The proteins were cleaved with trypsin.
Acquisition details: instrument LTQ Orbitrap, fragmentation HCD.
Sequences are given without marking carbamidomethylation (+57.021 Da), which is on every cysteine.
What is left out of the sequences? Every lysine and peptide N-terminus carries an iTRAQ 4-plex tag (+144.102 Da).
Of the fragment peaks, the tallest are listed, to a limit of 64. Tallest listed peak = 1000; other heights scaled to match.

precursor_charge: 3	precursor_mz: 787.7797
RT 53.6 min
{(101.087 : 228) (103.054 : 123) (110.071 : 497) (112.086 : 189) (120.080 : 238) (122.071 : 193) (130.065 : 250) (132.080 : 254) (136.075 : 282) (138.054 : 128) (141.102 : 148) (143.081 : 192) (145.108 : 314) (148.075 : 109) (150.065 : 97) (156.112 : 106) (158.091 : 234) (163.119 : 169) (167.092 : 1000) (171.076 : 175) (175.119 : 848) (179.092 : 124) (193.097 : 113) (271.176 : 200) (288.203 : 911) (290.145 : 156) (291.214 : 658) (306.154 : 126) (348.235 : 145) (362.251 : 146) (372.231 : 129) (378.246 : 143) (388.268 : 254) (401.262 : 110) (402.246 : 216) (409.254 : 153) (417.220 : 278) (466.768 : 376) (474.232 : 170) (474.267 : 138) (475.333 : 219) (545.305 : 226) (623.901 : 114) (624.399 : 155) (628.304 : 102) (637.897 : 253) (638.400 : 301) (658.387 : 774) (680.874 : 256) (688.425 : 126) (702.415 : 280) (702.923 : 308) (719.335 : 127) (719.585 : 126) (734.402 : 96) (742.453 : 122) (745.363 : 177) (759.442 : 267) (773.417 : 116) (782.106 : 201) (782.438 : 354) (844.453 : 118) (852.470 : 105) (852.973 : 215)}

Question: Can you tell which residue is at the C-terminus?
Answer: It is arginine (R).

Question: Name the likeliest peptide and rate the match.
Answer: NKQTLEKENADLAGELR, high

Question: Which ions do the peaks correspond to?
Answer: 112.086: Imm-R-NH3, 145.108: intact tag, 158.091: y1-NH3, 175.119: y1, 271.176: y2-NH3, 288.203: y2, 474.267: y4, 545.305: y5, 637.897: b7^2, 638.400: b7^2+i, 658.387: y6, 702.415: b8^2, 702.923: b8^2+i, 742.453: b4-H2O, 759.442: b9^2, 773.417: y7, 782.106: precursor-NH3^3, 782.438: precursor-NH3^3+i, 844.453: y8, 852.470: b11^2

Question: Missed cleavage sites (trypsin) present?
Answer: 2, on the C-terminal side of K2 and K7.

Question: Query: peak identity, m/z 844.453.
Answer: That's y8 at m/z 844.453, in other words the last 8 residues (ADLAGELR), charge 1+.

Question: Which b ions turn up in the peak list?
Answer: b7, b8, b9 and b11.